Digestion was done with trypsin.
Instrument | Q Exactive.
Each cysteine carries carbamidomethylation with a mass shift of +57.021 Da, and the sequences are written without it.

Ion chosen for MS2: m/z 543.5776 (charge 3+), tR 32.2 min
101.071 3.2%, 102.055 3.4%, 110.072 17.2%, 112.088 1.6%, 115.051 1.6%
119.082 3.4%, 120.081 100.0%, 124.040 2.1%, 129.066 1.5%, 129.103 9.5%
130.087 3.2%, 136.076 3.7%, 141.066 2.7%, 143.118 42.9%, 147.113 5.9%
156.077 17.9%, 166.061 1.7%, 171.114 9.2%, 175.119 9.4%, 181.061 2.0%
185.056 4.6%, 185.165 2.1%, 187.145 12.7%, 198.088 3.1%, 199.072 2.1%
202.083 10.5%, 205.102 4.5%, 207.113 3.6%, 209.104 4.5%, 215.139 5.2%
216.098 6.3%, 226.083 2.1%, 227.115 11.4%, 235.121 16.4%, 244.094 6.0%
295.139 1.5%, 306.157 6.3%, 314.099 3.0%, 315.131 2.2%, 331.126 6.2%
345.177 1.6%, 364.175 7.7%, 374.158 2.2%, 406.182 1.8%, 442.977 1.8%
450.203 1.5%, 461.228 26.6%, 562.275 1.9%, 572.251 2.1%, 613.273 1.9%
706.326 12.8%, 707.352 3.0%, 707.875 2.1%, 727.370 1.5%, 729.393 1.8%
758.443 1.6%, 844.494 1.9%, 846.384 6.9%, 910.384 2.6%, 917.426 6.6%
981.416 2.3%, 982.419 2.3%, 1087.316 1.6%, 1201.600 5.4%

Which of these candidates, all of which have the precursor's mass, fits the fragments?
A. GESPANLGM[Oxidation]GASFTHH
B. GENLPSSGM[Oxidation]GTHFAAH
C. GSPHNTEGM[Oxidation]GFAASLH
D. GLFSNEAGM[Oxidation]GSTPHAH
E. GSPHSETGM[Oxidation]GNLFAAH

It's D: GLFSNEAGM[Oxidation]GSTPHAH. Match counts for b and y ions: 1 for A, 2 for B, 1 for C, 9 for D and 2 for E.

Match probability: 0.99
Peak labels: int(AG-CO) 101.071, imm E 102.055, imm H 110.072, imm F 120.081, int(AG) 129.066, a2 143.118, y1 156.077, b2 171.114, int(SN) 202.083, y2-H2O 209.104, int(NE-CO) 216.098, int(NE-H2O) 226.083, y2 227.115, int(PH) 235.121, int(NE) 244.094, int(PHA) 306.157, int(NEA) 315.131, int(SNE) 331.126, y3 364.175, y4 461.228, y5 562.275, y7 706.326, y9-CH4SO 846.384, y9 910.384, y10-CH4SO 917.426, y10 981.416, y10 iso1 982.419